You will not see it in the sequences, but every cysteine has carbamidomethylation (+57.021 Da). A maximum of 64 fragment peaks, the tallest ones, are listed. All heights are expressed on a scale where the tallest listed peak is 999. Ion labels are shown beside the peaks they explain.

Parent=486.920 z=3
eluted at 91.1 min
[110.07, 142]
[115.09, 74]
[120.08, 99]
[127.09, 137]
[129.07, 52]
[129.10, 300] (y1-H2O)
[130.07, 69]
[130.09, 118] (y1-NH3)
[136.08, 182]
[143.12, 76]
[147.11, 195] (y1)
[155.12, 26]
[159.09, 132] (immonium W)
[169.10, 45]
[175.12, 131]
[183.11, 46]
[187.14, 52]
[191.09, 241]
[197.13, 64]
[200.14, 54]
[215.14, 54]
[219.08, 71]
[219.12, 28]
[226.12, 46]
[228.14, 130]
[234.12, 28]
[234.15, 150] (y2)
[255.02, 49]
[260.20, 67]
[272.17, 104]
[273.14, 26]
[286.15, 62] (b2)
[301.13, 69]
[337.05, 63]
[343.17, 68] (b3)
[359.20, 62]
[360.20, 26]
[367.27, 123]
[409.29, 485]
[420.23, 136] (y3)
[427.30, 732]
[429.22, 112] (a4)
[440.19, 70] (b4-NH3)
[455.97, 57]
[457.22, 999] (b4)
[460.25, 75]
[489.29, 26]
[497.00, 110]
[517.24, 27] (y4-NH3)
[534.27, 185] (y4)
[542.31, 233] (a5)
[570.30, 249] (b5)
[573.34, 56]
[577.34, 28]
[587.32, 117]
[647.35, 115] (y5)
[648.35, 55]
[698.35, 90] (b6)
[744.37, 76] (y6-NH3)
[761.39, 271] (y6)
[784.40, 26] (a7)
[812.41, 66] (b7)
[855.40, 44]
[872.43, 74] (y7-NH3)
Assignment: REGNLQNLNWSK
Confidence: 0.99
PTMs: none; Elemental formula: C62H99N21O20; Theoretical neutral mass: 1457.7375 Da; Residues whose order the peaks leave open: R1-E2

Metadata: The analysed material came from Homo sapiens. Sample conditions: strain: HEK293T; material: cells; method: Q Exactive, data-dependent MS/MS. The sample was digested using trypsin. The technique used to fragment the peptides was HCD.